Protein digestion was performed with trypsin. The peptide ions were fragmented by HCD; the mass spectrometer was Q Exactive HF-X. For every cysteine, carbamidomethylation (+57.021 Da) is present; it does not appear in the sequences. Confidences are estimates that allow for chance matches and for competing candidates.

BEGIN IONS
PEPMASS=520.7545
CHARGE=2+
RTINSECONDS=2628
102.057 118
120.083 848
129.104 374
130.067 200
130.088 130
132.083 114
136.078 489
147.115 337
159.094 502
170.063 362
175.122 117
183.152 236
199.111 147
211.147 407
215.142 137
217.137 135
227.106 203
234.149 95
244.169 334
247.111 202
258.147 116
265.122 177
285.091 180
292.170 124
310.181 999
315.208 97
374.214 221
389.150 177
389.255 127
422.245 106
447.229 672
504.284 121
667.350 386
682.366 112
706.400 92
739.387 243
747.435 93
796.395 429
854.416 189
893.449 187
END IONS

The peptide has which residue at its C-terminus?
Lysine, written K.

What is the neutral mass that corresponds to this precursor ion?
Subtract 1.00728 from the m/z and multiply the result by 2: 1039.494 Da.

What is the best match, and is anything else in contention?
{"WDGPYFQK": "99%"}

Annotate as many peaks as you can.
imm(F) 120.08
imm(W) 159.09
imm(Y) 136.08
y1-H2O 129.10
y1 147.12
y6 739.39
y7 854.42
y1-NH3 130.09
y2-NH3 258.15
y5 682.37
y3 422.25
Likely interfering peptide: FPEYDTLR (2+), giving y1 175.12, y3 389.26, y4 504.28, y5 667.35, y6 796.40, y7 893.45